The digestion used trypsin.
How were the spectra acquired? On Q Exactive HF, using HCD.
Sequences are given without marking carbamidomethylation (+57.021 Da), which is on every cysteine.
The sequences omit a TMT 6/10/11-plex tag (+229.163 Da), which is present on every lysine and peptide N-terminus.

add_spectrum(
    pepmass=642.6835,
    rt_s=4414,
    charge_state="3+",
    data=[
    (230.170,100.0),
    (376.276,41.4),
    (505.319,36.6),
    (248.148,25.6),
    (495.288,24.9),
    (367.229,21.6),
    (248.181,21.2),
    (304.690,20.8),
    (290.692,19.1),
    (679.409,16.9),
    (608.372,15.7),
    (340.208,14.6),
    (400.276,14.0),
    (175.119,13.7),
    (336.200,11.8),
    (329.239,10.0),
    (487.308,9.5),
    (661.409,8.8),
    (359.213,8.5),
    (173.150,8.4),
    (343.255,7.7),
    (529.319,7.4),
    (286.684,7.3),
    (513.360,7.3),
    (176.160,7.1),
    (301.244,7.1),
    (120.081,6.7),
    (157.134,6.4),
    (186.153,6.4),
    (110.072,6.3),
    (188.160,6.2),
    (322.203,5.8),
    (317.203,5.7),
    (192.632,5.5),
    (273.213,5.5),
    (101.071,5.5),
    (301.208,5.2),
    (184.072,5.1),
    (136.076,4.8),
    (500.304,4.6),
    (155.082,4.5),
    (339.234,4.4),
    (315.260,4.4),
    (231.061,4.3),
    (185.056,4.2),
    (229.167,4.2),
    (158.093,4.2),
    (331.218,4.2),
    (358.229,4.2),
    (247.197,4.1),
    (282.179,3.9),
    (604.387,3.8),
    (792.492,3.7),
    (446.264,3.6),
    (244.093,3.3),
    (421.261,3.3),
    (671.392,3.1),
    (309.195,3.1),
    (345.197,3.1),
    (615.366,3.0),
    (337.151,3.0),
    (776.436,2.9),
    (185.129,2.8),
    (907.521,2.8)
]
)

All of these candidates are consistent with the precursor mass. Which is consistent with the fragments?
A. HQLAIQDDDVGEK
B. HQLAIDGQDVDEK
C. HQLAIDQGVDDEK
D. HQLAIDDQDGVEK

D = HQLAIDDQDGVEK. b and y ions matched: 12 for A, 11 for B, 11 for C and 14 for D.

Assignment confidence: high
Fragment matches:
101.071	imm(Q)
110.072	imm(H)
157.134	int. LA-28
185.129	int. LA
230.170	tag ion
231.061	int. DD
244.093	int. DQ
248.148	b2^2+
304.690	b3^2+
322.203	y4-18^2+
339.234	a1
340.208	b4^2+
367.229	b1
376.276	y1
487.308	y2-18
495.288	b2
505.319	y2
604.387	y3
608.372	b3
661.409	y4
679.409	b4
776.436	y5
792.492	b5
907.521	b6